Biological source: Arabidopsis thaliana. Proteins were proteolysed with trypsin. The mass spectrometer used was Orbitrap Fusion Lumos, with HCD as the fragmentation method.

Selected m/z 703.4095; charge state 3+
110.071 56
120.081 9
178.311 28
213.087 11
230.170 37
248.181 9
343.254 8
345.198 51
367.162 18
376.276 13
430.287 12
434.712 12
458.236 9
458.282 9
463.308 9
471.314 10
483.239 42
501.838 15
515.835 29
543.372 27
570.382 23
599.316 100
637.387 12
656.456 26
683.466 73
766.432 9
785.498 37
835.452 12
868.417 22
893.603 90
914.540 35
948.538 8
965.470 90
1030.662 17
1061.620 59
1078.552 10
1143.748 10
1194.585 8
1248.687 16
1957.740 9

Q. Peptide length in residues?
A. Residues: 17.

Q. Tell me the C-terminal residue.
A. Arginine (R)

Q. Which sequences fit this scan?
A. (tmt)-IQVIPLHLPPGDPTPER
Estimated probability: 99%
Runners-up: nothing close

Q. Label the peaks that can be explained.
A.
  110.071 imm(H)
  213.087 int(DP)
  230.170 whole tag
  343.254 b1
  367.162 int(PPGD)
  434.712 y8²⁺
  471.314 b2
  483.239 y9²⁺
  515.835 b7²⁺
  570.382 b3
  599.316 y5
  683.466 b4
  868.417 y8
  893.603 b6
  965.470 y9
  1030.662 b7
  1078.552 y10
  1143.748 b8

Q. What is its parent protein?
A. (thale cress) hypothetical protein (AT9943_LOCUS7709, A0A7G2EB68), residues 259 to 275 (not unique: other genes encoding it, 3).